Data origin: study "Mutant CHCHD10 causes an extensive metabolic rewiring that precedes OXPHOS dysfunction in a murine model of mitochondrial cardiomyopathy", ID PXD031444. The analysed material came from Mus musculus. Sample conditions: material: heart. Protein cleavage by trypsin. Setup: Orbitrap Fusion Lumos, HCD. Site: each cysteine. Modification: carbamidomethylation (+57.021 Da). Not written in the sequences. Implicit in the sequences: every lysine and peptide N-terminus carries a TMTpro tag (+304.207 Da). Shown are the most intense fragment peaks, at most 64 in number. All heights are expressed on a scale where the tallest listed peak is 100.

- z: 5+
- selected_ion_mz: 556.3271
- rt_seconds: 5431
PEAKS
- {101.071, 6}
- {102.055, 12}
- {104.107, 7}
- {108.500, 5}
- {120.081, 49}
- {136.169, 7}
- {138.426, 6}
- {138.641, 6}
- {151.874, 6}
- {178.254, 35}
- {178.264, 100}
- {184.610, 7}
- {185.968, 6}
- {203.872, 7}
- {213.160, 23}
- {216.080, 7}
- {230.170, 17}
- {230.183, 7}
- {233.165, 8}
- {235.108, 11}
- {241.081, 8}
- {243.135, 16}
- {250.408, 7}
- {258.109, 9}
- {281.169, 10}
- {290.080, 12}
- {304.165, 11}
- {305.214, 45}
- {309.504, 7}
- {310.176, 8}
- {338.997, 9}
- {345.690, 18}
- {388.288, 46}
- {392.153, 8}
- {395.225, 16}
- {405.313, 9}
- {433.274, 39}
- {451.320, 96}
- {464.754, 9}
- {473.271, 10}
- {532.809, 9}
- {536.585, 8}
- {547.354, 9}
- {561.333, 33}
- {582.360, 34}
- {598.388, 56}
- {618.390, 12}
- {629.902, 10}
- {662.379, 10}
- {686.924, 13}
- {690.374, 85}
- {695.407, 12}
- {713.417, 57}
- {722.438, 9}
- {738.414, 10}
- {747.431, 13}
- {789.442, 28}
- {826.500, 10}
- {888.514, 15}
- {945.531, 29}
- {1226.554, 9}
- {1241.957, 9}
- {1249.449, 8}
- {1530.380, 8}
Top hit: QQEVVGFLEANKIDFK, almost certain
Elemental formula: C109[13C]21H208N24[15N]6O35 | Share of listed intensity explained: 56% | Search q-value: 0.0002 | Protein match: SH3 domain-binding glutamic acid-rich protein (Sh3bgr, Q9WUZ7) | Position in protein: 20-35 | Taxon: Mus musculus | Neutral mass: 2776.599 Da | Residues the ladder does not order: F7-E9
Peak annotations:
451.320 y1+
690.374 b3+
713.417 y3+
598.388 y2+
120.081 immonium F
305.214 cleaved tag
433.274 b1+
561.333 b2+
945.531 b6+
789.442 b4+
243.135 int. LE
888.514 b5+
747.431 int. EANK
686.924 y6++
695.407 y3-H2O+
618.390 int. ANK
102.055 immonium E
304.165 int. VGF
826.500 y4+
629.902 y5++
662.379 a3+
258.109 int. QE
722.438 y7++
547.354 int. NK
101.071 immonium Q